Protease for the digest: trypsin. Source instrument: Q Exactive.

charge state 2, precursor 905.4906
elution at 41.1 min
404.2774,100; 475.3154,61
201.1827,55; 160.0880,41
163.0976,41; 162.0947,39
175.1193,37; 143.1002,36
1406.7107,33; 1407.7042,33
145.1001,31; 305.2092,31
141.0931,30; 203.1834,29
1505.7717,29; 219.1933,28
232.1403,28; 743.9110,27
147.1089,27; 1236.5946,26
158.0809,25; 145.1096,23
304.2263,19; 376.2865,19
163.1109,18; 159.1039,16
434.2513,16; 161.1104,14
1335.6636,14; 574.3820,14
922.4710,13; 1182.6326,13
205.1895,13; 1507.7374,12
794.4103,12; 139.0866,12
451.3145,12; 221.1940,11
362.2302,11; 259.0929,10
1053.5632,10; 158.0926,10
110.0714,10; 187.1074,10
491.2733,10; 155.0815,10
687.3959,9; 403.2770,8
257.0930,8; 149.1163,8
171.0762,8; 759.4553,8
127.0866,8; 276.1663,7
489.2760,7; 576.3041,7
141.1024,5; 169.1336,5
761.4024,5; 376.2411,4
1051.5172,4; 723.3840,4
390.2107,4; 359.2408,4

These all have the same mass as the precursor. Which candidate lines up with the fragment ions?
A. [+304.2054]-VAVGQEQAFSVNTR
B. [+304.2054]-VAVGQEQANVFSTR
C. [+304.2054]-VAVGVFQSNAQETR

Candidate A: [+304.2054]-VAVGQEQAFSVNTR. b and y ions with a match: 16 for A, 13 for B and 8 for C.

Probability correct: 99%
Marked peaks:
y1-NH3: 158.09
y1: 175.12
y2: 276.17
intact tag: 305.21
a1: 376.29
y3: 390.21
b1: 404.28
b2: 475.32
y4: 489.28
b3: 574.38
y5: 576.30
y6: 723.38
b5: 759.46
y7: 794.41
y8: 922.47
y9: 1051.52
y11: 1236.59
y12: 1335.66
y13: 1406.71
y13+i: 1407.70